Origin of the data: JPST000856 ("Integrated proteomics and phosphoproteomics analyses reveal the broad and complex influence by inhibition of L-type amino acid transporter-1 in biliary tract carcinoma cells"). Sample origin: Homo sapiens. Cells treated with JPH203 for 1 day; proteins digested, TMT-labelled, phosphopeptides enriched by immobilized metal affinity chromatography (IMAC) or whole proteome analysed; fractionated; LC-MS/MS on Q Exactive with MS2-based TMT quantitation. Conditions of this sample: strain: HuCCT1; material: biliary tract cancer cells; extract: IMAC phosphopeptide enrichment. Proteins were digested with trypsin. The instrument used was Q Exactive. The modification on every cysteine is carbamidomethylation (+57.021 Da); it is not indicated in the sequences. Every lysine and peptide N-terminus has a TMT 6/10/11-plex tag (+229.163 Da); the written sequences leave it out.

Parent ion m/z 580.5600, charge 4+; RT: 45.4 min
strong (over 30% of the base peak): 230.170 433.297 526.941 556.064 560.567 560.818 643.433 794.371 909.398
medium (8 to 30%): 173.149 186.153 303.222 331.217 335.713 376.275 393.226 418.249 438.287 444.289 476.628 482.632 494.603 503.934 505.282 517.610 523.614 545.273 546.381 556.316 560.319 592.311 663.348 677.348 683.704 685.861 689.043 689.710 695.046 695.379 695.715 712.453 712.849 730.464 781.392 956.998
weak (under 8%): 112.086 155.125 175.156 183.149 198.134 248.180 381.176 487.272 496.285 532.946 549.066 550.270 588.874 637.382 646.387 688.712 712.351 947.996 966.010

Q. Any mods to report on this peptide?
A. Modified: yes (phosphorylation on S11).

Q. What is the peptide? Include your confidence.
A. TSSSSDDSKRS[Phospho]PLGK (fairly confident, 90%); or TSSSSDDS[Phospho]KRSPLGK (doubtful, 5%)
Localization is not certain.

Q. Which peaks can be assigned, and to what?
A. y1 at 376.275, y2 at 433.297, y3 at 546.381, y4 at 643.433, b1 at 331.217, b2 at 418.249, b3 at 505.282, b4 at 592.311, b6 at 794.371, b7 at 909.398, b9++ at 677.348, b10+++ at 503.934, y5-H3PO4 at 712.453, b3-H2O at 487.272, a1 at 303.222, p-H3PO4++++ at 556.064, imm(R-NH3) at 112.086, tag ion at 230.170, p-H3PO4++++ isotope at 556.316

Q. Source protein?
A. Palmitoyltransferase ZDHHC5 (ZDHHC5, Q9C0B5), residues 583 to 597.

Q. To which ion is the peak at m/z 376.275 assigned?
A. The m/z 376.275 peak is y1, meaning the last residue (K), charge 1+.